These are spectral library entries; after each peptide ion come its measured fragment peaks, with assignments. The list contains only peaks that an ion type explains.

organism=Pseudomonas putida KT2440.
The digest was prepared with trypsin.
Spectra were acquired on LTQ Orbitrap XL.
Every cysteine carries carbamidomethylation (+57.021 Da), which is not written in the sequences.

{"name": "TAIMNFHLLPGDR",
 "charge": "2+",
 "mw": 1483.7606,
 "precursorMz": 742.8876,
 "mz": [120.080, 173.091, 175.119, 286.176, 444.220, 557.306, 670.392, 807.443, 1068.544, 1199.597],
 "i": [4714, 4942, 3104, 2855, 10000, 3221, 2521, 3601, 1790, 823],
 "label": ["imm(F)", "b2", "y1", "b3", "y4", "y5", "y6", "y7", "y9", "y10"]}
Confidence in the match: 99%